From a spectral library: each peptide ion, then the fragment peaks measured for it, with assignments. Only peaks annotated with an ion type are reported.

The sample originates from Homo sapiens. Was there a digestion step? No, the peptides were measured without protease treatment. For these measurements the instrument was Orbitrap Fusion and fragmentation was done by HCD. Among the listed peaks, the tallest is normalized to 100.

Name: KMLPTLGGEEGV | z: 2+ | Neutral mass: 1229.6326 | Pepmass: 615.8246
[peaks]
858.421  100 [y(9)]
373.227  74 [b(3)]
175.108  67 [y(2)]
1056.540  55 [b(10)]
118.086  44 [y(1)]
927.498  42 [b(9)]
684.412  41 [b(6)]
86.096  30 [immonium L/I]
1113.559  27 [b(11)]
355.217  22 [b(3)-H2O]
547.238  22 [y(6)]
102.055  21 [immonium E]
181.097  19 [PT-H2O internal]
557.286  19 [b(11)²⁺]
606.818  16 [precursor-H2O²⁺]
571.328  16 [b(5)]
555.278  14 [PTLGGE internal]
187.071  14 [GE internal]
373.136  13 [GGEE internal]
286.140  13 [y(3)-H2O]
199.108  12 [PT internal]
741.433  11 [b(7)]
660.321  11 [y(7)]
840.412  11 [y(9)-H2O]
294.181  11 [LPT-H2O internal]
798.454  11 [b(8)]
260.143  10 [b(2)]
244.093  9 [GGE internal]
171.113  9 [LG internal]
304.151  9 [y(3)]
259.093  8 [EE internal]
312.192  8 [LPT internal]
157.097  8 [y(2)-H2O]
241.082  7 [EE-H2O internal]
356.200  7 [b(3)-NH3]
183.149  7 [LP-CO internal]
971.503  7 [y(10)]
316.114  7 [GEE internal]
169.061  6 [GE-H2O internal]
528.774  6 [b(10)²⁺]
298.104  6 [GEE-H2O internal]
369.213  5 [PTLG internal]
553.318  5 [b(5)-H2O]
211.144  5 [LP internal]
1038.530  5 [b(10)-H2O]
1095.549  5 [b(11)-H2O]
101.107  5 [a(1)]
228.134  5 [LGG internal]
666.400  4 [b(6)-H2O]
329.182  4 [TLGG internal]
Match probability: 0.99